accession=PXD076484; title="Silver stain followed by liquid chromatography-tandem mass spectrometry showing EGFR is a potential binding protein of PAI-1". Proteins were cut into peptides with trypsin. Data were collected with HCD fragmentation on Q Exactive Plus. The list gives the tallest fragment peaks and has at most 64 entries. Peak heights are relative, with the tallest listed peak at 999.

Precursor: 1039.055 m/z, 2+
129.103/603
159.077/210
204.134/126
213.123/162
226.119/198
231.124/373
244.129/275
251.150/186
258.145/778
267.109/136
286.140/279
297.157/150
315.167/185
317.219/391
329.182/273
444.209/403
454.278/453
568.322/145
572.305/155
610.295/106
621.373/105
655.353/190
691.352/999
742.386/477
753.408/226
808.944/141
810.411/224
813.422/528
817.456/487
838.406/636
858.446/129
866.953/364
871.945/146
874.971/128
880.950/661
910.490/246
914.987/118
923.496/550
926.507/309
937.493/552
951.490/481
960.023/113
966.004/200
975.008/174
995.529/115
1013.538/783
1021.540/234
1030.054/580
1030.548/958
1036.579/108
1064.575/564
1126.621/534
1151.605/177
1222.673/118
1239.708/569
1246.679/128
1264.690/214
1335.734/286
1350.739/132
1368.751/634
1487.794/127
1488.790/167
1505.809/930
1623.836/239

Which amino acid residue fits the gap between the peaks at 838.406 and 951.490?
Gap of 113.084 observed, consistent with residue mass 113.084 for leucine or isoleucine (L/I).

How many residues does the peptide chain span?
The peptide is 20 residues long.

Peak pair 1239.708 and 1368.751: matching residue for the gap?
For a gap of 129.043, the match is glutamate (E), with residue mass 129.043.

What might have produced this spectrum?
SAVADKHELLSLASSNHLGK - 0.99

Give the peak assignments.
691.352 (b7-H2O), 1030.548 (parent-NH3²⁺), 1505.809 (y14), 1013.538 (y10), 258.145 (b3), 880.950 (b17²⁺), 838.406 (b8), 1368.751 (y13), 129.103 (y1-H2O), 1030.054 (parent-H2O²⁺), 1239.708 (y12), 1064.575 (b10), 937.493 (b18²⁺), 923.496 (a9), 1126.621 (y11), 813.422 (y8), 817.456 (y15²⁺), 951.490 (b9), 742.386 (y7), 454.278 (y4), 444.209 (b5), 317.219 (y3), 926.507 (y9), 1335.734 (b13), 286.140 (internal-VAD), 244.129 (internal-DK), 329.182 (b4), 910.490 (y17²⁺), 1623.836 (b16), 753.408 (y14²⁺), 810.411 (a8), 1264.690 (b12), 159.077 (b2), 966.004 (b19²⁺), 655.353 (y6), 251.150 (internal-HL), 315.167 (internal-ADK), 1151.605 (b11), 1488.790 (y14-NH3), 572.305 (b6), 871.945 (b17-H2O²⁺), 568.322 (y5), 808.944 (y15-NH3²⁺), 267.109 (internal-HE), 1350.739 (y13-H2O), 1246.679 (b12-H2O), 874.971 (y16²⁺), 1487.794 (y14-H2O), 204.134 (y2), 1222.673 (y12-NH3), 960.023 (y18²⁺), 1036.579 (a10)

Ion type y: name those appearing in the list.
y2, y3, y4, y5, y6, y7, y8, y9, y10, y11, y12, y13, y14, y15, y16, y17 and y18.

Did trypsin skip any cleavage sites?
After K6; 1 in total.

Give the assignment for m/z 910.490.
Ion: y17²⁺. m/z: 910.490. Corresponds to the last 17 residues (ADKHELLSLASSNHLGK), charge 2+.

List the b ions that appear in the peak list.
b2, b3, b4, b5, b6, b8, b9, b10, b11, b12, b13, b16, b17, b18 and b19.